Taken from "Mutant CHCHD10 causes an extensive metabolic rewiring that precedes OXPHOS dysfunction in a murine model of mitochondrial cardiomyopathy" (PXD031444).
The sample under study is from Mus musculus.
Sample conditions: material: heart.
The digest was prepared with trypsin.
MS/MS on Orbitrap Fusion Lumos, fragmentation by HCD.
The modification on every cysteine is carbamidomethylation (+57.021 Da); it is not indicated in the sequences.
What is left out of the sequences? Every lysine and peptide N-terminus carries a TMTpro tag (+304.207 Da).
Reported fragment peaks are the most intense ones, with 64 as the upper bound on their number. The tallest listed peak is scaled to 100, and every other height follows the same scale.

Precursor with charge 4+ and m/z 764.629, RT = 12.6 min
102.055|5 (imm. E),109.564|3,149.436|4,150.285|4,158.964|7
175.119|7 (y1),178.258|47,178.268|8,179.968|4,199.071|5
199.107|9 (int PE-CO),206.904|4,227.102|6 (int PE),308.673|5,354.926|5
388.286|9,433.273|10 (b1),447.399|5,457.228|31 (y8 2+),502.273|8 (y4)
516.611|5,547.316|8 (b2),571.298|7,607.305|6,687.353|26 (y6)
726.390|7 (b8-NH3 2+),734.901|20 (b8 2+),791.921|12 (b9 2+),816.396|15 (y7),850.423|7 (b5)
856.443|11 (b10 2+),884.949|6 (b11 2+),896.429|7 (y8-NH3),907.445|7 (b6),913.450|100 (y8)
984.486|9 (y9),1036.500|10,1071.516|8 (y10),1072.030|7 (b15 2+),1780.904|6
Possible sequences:
#1 QNSESGEKNEGSESAPEGQAQQR	firm
Elemental formula: C110[13C]14H201N35[15N]4O50 | Share of listed intensity explained: 70% | Bond coverage: 15 of 22 | Protein: Y-box-binding protein 1 (Ybx1, P62960) | Residues: 161-183 | Protein's organism: Mus musculus | Precursor neutral mass: 3054.487 Da | Residues whose order the peaks leave open: S3-S5, E7-K8, S12-E13, G18-Q19, A20-Q22